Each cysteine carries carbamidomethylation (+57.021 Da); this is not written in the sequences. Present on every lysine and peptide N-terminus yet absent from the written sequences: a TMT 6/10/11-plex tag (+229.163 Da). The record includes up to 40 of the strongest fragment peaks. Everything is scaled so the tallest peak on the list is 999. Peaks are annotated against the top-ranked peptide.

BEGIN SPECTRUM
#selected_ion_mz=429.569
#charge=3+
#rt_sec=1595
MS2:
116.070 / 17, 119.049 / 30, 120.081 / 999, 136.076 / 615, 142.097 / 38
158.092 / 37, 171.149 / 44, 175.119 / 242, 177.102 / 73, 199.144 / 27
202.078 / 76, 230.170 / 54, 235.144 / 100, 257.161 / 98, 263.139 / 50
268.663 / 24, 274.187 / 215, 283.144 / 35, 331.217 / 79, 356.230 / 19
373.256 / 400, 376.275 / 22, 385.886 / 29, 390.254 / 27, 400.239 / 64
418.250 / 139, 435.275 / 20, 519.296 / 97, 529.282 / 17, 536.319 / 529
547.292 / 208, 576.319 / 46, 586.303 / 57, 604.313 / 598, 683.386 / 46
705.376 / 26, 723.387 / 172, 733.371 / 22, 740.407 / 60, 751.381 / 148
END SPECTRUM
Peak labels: 175.119 is y1 | 274.187 is y2 | 373.256 is y3 | 536.319 is y4 | 268.663 is y4^2 | 683.386 is y5 | 740.407 is y6 | 331.217 is b1 | 418.250 is b2 | 547.292 is b3 | 604.313 is b4 | 751.381 is b5 | 158.092 is y1-17 | 257.161 is y2-17 | 356.230 is y3-17 | 723.387 is y6-17 | 400.239 is b2-18 | 529.282 is b3-18 | 586.303 is b4-18 | 733.371 is b5-18 | 390.254 is a2 | 519.296 is a3 | 576.319 is a4 | 171.149 is VV-28 internal | 199.144 is VV internal | 235.144 is YV-28 internal | 263.139 is YV internal | 120.081 is imm. F | 136.076 is imm. Y | 230.170 is whole tag
Sequences that fit:
* TSEGFYVVR | confident
Molecular formula: C56[13C]4H92N13[15N]O17
Matched intensity: 93%
Backbone bonds with an ion: 8 of 8
Precursor neutral mass: 1285.685 Da
Order not shown by the fragments: none

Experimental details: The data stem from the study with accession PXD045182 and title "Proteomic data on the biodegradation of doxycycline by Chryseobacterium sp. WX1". This sample is of Chryseobacterium sp. P567 origin. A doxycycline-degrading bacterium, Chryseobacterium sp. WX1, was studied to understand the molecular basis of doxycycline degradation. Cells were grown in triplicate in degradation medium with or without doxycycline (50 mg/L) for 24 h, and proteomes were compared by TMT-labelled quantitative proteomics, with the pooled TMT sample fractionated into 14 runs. Experimental condition: strain: WX1; material: cells; time: 24 h; medium: doxycycline degradation medium. The peptides result from digestion with trypsin. The mass spectrometer used was Orbitrap Exploris 480, with HCD as the fragmentation method.